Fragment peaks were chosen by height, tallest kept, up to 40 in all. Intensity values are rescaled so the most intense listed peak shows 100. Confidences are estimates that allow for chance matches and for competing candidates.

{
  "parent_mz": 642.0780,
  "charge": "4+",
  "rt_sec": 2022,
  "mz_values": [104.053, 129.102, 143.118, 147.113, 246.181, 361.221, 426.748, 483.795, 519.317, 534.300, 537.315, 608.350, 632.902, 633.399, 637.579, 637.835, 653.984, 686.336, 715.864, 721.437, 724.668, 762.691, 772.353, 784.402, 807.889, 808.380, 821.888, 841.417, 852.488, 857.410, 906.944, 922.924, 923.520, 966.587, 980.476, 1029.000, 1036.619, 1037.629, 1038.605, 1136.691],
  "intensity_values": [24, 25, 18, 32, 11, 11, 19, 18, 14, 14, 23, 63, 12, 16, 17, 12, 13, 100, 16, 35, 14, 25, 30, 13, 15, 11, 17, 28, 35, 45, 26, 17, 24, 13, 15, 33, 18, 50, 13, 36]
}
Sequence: MDKQSTDHKEETLVAMLASFRK, probability 0.90
Modifications: none
Elemental formula: C109H181N31O36S2
Calculated monoisotopic mass: 2564.2727 Da
Error: +4.0 ppm
Intensity explained: 44%
Cleavages seen: 7 of 21
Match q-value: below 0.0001
Residues whose order the peaks leave open: M1-L13, S19-R21
Interpreted peaks: 147.113: y1 | 537.315: y4 | 608.350: y5 | 721.437: y6 | 361.221: y6++ | 852.488: y7 | 426.748: y7++ | 923.520: y8 | 772.353: b13++ | 821.888: b14++ | 857.410: b15++ | 922.924: b16++ | 129.102: y1-H2O | 637.579: p-H2O++++ | 104.053: immonium M | 637.835: p-H2O++++ iso1

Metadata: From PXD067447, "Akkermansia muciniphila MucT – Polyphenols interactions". Sample species: Akkermansia muciniphila ATCC BAA-835. Recorded for this sample: strain: MucT (ATCC BAA-835); material: cells; medium: basal medium; treatment: vehicle control; time: 12 h. The protease here was trypsin. The measurements used Orbitrap Exploris 480 as the mass spectrometer and HCD for fragmentation.